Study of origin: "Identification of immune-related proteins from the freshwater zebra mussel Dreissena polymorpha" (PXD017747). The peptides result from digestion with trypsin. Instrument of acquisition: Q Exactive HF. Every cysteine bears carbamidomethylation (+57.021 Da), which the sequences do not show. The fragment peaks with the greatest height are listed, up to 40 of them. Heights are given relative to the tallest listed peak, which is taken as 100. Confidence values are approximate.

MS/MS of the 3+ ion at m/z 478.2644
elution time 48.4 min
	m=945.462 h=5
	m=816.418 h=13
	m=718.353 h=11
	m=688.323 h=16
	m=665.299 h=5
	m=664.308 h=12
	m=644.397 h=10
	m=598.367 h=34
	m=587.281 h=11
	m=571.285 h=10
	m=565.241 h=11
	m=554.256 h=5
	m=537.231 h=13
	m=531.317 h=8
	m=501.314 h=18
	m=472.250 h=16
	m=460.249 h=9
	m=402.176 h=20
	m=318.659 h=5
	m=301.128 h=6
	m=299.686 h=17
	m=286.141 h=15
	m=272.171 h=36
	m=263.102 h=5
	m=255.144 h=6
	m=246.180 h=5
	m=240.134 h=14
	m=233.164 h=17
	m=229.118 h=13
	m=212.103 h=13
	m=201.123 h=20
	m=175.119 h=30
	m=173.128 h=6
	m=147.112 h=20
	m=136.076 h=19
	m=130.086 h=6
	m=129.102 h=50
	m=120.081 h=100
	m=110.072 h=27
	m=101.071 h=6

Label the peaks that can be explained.
101.07 is Imm-Q, 120.08 is Imm-F, 129.10 is y1-H2O, 130.09 is y1-NH3, 147.11 is y1, 240.13 is b2-H2O, 246.18 is y2, 286.14 is b5²⁺, 531.32 is y5, 554.26 is b5-NH3, 571.29 is b5, 644.40 is y6, 718.35 is b6

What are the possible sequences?
KEQGQFALDVAVK
Reliability: 99%

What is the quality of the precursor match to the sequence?
Error in ppm: -0.6 (calculated m/z 478.2647).

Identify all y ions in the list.
y1, y2, y5 and y6.

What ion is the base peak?
Assignment for m/z 120.081: Imm-F, i.e. the immonium ion of phenylalanine.

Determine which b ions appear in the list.
b5 and b6.